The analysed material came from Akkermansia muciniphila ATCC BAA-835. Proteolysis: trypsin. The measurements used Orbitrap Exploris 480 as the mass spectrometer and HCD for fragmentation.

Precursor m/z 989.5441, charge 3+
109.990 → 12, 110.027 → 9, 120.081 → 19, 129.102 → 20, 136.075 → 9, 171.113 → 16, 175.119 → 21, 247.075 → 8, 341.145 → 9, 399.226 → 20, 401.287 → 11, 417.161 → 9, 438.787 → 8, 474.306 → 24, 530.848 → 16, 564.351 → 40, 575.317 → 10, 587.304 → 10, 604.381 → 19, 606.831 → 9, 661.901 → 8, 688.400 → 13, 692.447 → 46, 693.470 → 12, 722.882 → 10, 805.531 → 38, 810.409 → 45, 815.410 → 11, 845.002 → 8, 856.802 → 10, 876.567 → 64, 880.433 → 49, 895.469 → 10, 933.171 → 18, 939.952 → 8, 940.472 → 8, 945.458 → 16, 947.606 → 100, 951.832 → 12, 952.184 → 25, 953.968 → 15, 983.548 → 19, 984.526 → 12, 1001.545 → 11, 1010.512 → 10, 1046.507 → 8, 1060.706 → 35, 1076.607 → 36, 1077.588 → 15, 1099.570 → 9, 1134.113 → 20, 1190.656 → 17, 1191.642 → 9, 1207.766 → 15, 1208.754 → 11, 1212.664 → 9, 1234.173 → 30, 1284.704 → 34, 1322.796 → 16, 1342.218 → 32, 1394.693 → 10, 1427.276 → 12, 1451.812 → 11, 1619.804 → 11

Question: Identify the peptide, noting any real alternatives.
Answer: LGLDTSLDQRLMTAEDFLAALKYLLR
Confidence: 0.99

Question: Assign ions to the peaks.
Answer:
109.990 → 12 unassigned, 110.027 → 9 unassigned, 120.081 → 19 imm(F), 129.102 → 20 unassigned, 136.075 → 9 imm(Y), 171.113 → 16 b2, 175.119 → 21 y1, 247.075 → 8 unassigned, 341.145 → 9 unassigned, 399.226 → 20 b4, 401.287 → 11 y3, 417.161 → 9 int(TAED), 438.787 → 8 y7^2, 474.306 → 24 y8^2, 530.848 → 16 y9^2, 564.351 → 40 y4, 575.317 → 10 unassigned, 587.304 → 10 b6, 604.381 → 19 y10^2, 606.831 → 9 b11^2, 661.901 → 8 y11^2, 688.400 → 13 unassigned, 692.447 → 46 y5, 693.470 → 12 unassigned, 722.882 → 10 b13^2, 805.531 → 38 y6, 810.409 → 45 unassigned, 815.410 → 11 b8, 845.002 → 8 unassigned, 856.802 → 10 unassigned, 876.567 → 64 y7, 880.433 → 49 b16^2, 895.469 → 10 unassigned, 933.171 → 18 unassigned, 939.952 → 8 unassigned, 940.472 → 8 unassigned, 945.458 → 16 b17-NH3^2, 947.606 → 100 y8, 951.832 → 12 unassigned, 952.184 → 25 unassigned, 953.968 → 15 b17^2, 983.548 → 19 parent-H2O^3, 984.526 → 12 unassigned, 1001.545 → 11 unassigned, 1010.512 → 10 b18^2, 1046.507 → 8 unassigned, 1060.706 → 35 y9, 1076.607 → 36 y18^2, 1077.588 → 15 unassigned, 1099.570 → 9 b10, 1134.113 → 20 y19^2, 1190.656 → 17 y20^2, 1191.642 → 9 unassigned, 1207.766 → 15 y10, 1208.754 → 11 unassigned, 1212.664 → 9 b11, 1234.173 → 30 y21^2, 1284.704 → 34 y22^2, 1322.796 → 16 y11, 1342.218 → 32 y23^2, 1394.693 → 10 unassigned, 1427.276 → 12 y25^2, 1451.812 → 11 y12, 1619.804 → 11 unassigned
Likely also present: MDIPQDFMEAILALRTD, 2+, precursor 989.99. Ions: b2 247.08, y5 575.32, y6 688.40, y12 1394.69, y14 1619.80